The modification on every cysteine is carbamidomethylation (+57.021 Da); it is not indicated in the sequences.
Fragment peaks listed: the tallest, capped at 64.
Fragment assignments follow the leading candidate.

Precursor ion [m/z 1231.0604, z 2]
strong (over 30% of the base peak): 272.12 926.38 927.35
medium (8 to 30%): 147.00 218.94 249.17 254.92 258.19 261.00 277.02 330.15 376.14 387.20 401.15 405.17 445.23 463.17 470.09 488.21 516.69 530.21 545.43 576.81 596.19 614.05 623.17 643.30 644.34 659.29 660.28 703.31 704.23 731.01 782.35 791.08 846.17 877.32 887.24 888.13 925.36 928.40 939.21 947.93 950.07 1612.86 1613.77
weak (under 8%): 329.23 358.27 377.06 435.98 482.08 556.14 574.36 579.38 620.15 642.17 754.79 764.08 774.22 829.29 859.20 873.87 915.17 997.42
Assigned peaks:
249.17 a2+
272.12 y2+
277.02 b2+
358.27 b3-H2O+
376.14 b3+
401.15 y3+
445.23 b4-H2O+
463.17 b4+
530.21 y4+
643.30 y5+
644.34 y5+ 13C
829.29 y7+
926.38 y8+
927.35 y8+ 13C
1612.86 y15+
Proposed sequence: EFVSPCETGDNIGEPSVLEEPR
Match probability: 99%
Elemental formula: C104H161N27O40S | Mass error: -2.1 ppm | Explained intensity: 42% | Cleavages seen: 10 of 21 | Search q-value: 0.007 | Measured neutral mass: 2460.106 Da | Peptide ends: one end was not made by the enzyme | Order not shown by the fragments: E1-F2, P5-E7, T8-E14, S16-V17, P21-R22

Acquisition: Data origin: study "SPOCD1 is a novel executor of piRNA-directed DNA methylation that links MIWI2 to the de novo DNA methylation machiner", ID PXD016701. The sample is from Mus musculus. Sample conditions: material: foetal testis; time: embryonic day 16.5; genotype: wild type; treatment: benzonase; extract: anti-HA immunoprecipitation. The digestion used trypsin. Data were collected with HCD fragmentation on Orbitrap Fusion Lumos. Fragment masses are of low resolution, good to about 0.5 m/z.